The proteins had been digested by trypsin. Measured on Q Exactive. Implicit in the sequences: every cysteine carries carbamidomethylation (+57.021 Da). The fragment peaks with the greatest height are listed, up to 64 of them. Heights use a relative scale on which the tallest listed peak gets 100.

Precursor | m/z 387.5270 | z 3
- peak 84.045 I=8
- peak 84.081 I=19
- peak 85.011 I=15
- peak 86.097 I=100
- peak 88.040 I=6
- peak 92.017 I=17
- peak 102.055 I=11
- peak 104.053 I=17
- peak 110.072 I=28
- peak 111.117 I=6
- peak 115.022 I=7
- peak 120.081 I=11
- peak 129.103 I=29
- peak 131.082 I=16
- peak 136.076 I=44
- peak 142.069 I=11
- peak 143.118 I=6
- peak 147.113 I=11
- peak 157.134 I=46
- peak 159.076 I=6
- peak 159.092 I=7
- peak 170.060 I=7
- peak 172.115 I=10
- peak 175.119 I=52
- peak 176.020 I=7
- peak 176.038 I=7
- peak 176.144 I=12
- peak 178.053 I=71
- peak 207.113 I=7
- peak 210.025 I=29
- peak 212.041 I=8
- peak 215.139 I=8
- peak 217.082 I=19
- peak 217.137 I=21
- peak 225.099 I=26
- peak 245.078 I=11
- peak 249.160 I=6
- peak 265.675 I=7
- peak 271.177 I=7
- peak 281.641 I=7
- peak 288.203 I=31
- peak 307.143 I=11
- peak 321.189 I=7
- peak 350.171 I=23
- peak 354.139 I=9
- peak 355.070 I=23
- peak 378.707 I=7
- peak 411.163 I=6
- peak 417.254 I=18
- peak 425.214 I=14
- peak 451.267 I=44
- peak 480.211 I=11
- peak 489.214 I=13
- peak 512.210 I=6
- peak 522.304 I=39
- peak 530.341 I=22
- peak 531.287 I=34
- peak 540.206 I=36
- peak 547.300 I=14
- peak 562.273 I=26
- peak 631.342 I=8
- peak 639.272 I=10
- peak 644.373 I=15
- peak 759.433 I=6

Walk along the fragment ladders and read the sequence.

For the precursor at m/z 387.5270 in charge state 3+, the neutral mass is 1159.559 Da.

From a start of water plus a proton (19.018), the y ions read from the C-terminal end:
y1 175.119: +156.101 = R
y2 288.203: +113.084 = L/I
y3 451.267: +163.064 = Y
y4 522.304: +71.037 = A
Delta (MH+ - last y): 638.26 = a gap, not read here

Start at 1.007 (a proton) and follow the b series from the N-terminus:
b2 225.099: +224.092 = a gap that fits H + S (order open)
b3 354.139: +129.040 = E
b4 411.163: +57.024 = G
b5 540.206: +129.043 = E
b6 639.272: +99.066 = V

These singly charged ions give only part of the sequence: [224.092 Da]EGEVAYLR. Each L may be isoleucine.

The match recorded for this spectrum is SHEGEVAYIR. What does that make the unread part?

The gap of 224.092 is SH, calculated 224.091.
Calculated mass 1159.562 Da; observed 1159.559 Da.

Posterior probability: 0.99
Peak assignments: 84.045 -> immonium E-H2O | 86.097 -> immonium L/I | 102.055 -> immonium E | 110.072 -> immonium H | 136.076 -> immonium Y | 175.119 -> y1+ | 225.099 -> b2+ | 271.177 -> y2-NH3+ | 288.203 -> y2+ | 354.139 -> b3+ | 411.163 -> b4+ | 451.267 -> y3+ | 512.210 -> a5+ | 522.304 -> y4+ | 540.206 -> b5+ | 639.272 -> b6+